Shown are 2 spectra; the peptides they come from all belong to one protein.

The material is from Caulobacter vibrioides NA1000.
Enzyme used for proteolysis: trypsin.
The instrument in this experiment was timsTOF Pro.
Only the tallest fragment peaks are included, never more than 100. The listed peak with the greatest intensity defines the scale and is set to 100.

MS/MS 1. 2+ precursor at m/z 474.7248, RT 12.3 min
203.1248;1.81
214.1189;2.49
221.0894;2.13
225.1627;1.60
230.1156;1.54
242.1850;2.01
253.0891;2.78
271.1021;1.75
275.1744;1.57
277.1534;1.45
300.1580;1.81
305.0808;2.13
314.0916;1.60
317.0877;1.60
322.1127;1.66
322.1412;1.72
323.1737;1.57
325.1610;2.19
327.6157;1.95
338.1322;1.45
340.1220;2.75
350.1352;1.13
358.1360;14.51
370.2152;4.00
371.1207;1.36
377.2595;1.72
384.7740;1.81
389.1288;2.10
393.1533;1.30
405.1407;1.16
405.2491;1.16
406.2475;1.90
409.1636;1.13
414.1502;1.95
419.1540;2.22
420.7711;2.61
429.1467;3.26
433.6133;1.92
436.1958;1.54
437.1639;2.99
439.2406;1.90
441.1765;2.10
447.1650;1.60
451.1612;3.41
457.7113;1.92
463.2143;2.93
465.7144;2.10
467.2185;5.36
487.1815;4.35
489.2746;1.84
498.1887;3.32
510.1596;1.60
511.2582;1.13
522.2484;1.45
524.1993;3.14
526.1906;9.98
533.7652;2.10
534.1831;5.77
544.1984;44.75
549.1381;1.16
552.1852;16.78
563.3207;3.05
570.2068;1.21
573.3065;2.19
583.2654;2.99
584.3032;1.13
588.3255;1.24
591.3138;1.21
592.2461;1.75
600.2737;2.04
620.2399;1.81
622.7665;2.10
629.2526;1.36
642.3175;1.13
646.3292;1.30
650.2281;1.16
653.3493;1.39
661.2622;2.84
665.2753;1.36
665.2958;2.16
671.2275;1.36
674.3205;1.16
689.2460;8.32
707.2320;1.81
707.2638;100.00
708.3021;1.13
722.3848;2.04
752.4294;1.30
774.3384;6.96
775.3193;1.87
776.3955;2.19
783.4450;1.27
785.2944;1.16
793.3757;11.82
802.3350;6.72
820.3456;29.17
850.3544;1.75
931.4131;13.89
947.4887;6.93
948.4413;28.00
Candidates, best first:
1. KIYGESDH (prob. 99%)
Explained peaks:
m/z 271.1021: y2
m/z 358.1360: y3
m/z 487.1815: y4
m/z 544.1984: y5
m/z 707.2638: y6
m/z 820.3456: y7
m/z 242.1850: b2
m/z 405.2491: b3
m/z 591.3138: b5
m/z 793.3757: b7
m/z 253.0891: y2-H2O
m/z 340.1220: y3-H2O
m/z 526.1906: y5-H2O
m/z 689.2460: y6-H2O
m/z 802.3350: y7-H2O
m/z 225.1627: b2-NH3
m/z 573.3065: b5-H2O
m/z 377.2595: a3
m/z 563.3207: a5
m/z 465.7144: prec-H2O++
m/z 948.4413: prec
m/z 277.1534: int(IY)
m/z 350.1352: int(YGE)
m/z 389.1288: int(GESD)
m/z 437.1639: int(YGES)

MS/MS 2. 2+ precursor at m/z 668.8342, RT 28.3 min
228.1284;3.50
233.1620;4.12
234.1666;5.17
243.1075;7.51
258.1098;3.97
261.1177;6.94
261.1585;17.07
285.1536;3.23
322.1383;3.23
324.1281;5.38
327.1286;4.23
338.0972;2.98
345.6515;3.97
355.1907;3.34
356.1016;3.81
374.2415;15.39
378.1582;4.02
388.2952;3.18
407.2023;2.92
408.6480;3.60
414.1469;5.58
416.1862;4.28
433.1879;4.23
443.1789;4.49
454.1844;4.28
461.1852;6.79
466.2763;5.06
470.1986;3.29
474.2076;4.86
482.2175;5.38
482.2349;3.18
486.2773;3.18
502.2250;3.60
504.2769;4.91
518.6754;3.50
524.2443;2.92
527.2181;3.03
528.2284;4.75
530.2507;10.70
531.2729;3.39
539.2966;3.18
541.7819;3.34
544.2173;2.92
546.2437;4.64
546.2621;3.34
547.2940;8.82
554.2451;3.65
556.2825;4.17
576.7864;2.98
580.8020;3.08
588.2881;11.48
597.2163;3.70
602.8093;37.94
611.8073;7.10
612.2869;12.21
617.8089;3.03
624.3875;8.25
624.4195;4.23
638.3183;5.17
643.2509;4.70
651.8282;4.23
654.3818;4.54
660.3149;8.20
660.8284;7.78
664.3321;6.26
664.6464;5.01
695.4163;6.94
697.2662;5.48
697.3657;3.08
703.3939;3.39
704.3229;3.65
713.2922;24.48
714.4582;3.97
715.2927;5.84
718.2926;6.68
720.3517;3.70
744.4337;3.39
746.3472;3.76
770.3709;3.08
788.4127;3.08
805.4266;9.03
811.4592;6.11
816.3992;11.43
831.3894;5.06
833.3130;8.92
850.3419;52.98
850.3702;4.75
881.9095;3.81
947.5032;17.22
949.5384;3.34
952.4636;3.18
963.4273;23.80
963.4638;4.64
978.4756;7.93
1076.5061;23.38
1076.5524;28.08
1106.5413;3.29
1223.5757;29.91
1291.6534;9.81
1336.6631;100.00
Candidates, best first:
1. IFILHADHEQN (prob. 99%)
Explained peaks:
m/z 261.1177: y2
m/z 527.2181: y4
m/z 713.2922: y6
m/z 850.3419: y7
m/z 963.4273: y8
m/z 482.2175: y8++
m/z 1076.5061: y9
m/z 1223.5757: y10
m/z 612.2869: y10++
m/z 261.1585: b2
m/z 374.2415: b3
m/z 624.3875: b5
m/z 695.4163: b6
m/z 947.5032: b8
m/z 1076.5524: b9
m/z 602.8093: b10++
m/z 243.1075: y2-H2O
m/z 833.3130: y7-NH3
m/z 530.2507: y9-NH3++
m/z 233.1620: a2
m/z 660.3149: prec-NH3++
m/z 1336.6631: prec
m/z 258.1098: int(EQ)
m/z 324.1281: int(HAD)
m/z 461.1852: int(HADH)

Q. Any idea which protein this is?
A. Citrate synthase (CCNA_01983, A0A0H3C985).

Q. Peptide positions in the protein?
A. KIYGESDH (32-39), IFILHADHEQN (222-232).

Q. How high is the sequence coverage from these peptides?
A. That is 19 of 426 residues, so 4%.